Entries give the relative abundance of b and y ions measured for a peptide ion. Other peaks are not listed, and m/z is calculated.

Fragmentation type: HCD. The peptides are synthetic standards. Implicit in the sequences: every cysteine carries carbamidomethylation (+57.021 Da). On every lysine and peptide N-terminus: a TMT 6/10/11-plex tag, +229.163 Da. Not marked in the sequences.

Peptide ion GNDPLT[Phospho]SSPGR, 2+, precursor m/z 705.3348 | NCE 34
175.12 11 = y1 | 287.19 3 = b1 |
329.19 12 = y3 | 401.23 4 = b2 |
416.23 4 = y4 | 503.26 14 = y5 |
516.26 100 = b3 | 613.31 2 = b4 |
726.40 3 = b5 | 894.41 4 = y8

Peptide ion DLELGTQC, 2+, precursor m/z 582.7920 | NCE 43
179.05 43 = y1 | 307.11 2 = y2 |
345.20 40 = b1 | 458.28 33 = b2 |
587.32 100 = b3 | 700.41 21 = b4 |
757.43 25 = b5 | 858.48 2 = b6

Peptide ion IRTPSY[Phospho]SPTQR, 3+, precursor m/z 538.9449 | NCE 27
175.12 94 = y1 | 250.18 39 = b2++ |
251.14 12 = y4++ | 300.71 100 = b3++ |
303.18 19 = y2 | 392.75 17 = b5++ |
404.23 11 = y3 | 501.28 39 = y4 |
508.22 27 = y8++ | 514.26 13 = b6++ |
557.78 49 = b7++ | 588.31 24 = y5 |
656.83 38 = b9++ | 720.86 43 = b10++ |
831.34 12 = y6 | 1015.42 20 = y8

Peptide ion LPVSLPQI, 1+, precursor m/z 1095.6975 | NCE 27
343.25 30 = b1 | 357.21 25 = y3 |
440.31 2 = b2 | 470.30 2 = y4 |
539.38 17 = b3 | 626.41 28 = b4 |
739.49 100 = b5 | 753.45 30 = y7 |
836.54 2 = b6 | 964.60 8 = b7

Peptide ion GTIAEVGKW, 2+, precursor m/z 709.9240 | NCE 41
287.19 24 = b1 | 388.24 74 = b2 |
501.32 52 = b3 | 562.36 16 = y2 |
572.36 59 = b4 | 607.88 10 = b8++ |
619.38 45 = y3 | 701.40 100 = b5 |
718.44 26 = y4 | 800.47 23 = b6 |
847.49 11 = y5 | 857.49 14 = b7 |
918.52 17 = y6 | 1031.61 7 = y7 |
1132.66 2 = y8

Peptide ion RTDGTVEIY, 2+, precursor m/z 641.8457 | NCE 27
182.08 9 = y1 | 295.17 9 = y2 |
380.71 2 = b5++ | 430.25 6 = b6++ |
494.77 100 = b7++ | 551.31 62 = b8++ |
602.35 11 = b3 | 681.35 1 = y6 |
760.42 2 = b5 | 859.48 7 = b6 |
988.53 32 = b7 | 1101.61 6 = b8

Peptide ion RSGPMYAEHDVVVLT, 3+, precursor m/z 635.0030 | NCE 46
120.07 2 = y1 | 233.15 3 = y2 |
379.71 5 = b5++ | 386.27 2 = b1 |
461.24 16 = b6++ | 496.76 26 = b7++ |
561.28 100 = b8++ | 629.81 5 = b9++ |
687.33 21 = b10++ | 758.42 2 = b5 |
921.48 2 = b6 | 992.52 2 = b7 |
1121.56 4 = b8

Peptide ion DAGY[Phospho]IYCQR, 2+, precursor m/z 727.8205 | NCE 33
175.12 66 = y1 | 303.18 31 = y2 |
345.20 100 = b1 | 416.23 32 = b2 |
463.21 27 = y3 | 473.26 13 = b3 |
626.27 19 = y4 | 716.29 45 = b4 |
739.36 9 = y5 | 829.37 51 = b5 |
982.39 3 = y6 | 992.43 42 = b6 |
1039.41 21 = y7 | 1110.44 54 = y8 |
1152.46 15 = b7 | 1280.52 17 = b8

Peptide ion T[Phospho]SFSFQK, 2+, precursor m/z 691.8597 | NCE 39
376.28 100 = y1 | 411.18 23 = b1 |
498.22 3 = b2 | 504.33 55 = y2 |
645.28 3 = b3 | 651.40 50 = y3 |
738.43 46 = y4 | 885.50 20 = y5 |
972.54 37 = y6

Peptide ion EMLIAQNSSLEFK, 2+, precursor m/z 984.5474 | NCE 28
359.21 44 = b1 | 376.28 55 = y1 |
490.25 49 = b2 | 523.34 63 = y2 |
591.32 1 = y8++ | 603.34 95 = b3 |
652.39 28 = y3 | 716.42 100 = b4 |
765.47 12 = y4 | 787.46 50 = b5 |
852.50 16 = y5 | 915.52 33 = b6 |
939.53 23 = y6 | 1029.56 15 = b7 |
1053.58 32 = y7 | 1116.59 10 = b8 |
1181.64 26 = y8 | 1252.67 55 = y9 |
1365.76 22 = y10 | 1445.75 11 = b11 |
1478.84 7 = y11 | 1592.82 5 = b12 |
1609.88 5 = y12